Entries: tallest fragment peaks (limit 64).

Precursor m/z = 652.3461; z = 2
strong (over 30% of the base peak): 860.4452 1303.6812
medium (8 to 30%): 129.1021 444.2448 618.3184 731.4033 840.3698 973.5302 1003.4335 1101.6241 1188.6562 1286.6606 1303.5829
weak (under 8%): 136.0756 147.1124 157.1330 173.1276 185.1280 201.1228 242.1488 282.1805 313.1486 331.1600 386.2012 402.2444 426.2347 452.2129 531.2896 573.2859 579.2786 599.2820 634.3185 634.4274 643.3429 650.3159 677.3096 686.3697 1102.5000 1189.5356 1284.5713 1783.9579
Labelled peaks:
b3-18 313.15
b3 331.16
y3 402.24
b4-18 426.23
b4 444.24
y4 531.29
b5 573.29
y5 618.32
precursor-18^2 643.34
b6 686.37
y6 731.40
y7 860.45
y8 973.53
y9 1101.62
y10 1188.66
precursor 1303.68
Interpretation: N(deam)SKIEISELNR 0.99
Monoisotopic mass: 1302.6779 Da
Mass error: -0.2 ppm
Share of listed intensity explained: 64%
Backbone bonds with an ion: 8 of 10
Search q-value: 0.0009
Protein match: Keratin, type II cytoskeletal 1 (KRT1, P04264)
Residues: 393-403
Organism: Homo sapiens
Residues the ladder does not order: L9-R11

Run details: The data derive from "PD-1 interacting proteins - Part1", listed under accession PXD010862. Origin (species): Mus musculus. The study identifies proteins interacting with the coinhibitory receptor PD-1 in primary mouse CD4+ effector T cells by affinity purification of endogenously Twin-Strep-tagged PD-1 followed by mass spectrometry. Cells from PD-1-OST knock-in mice and from wild-type control mice were left unstimulated or treated with pervanadate for 2, 5 or 15 min, in three independent biological replicates. Cleaved with trypsin. Acquisition was done on Orbitrap Fusion Lumos. The peak lists were processed by MaxQuant, which moves fragments of known charge to their 1+ m/z.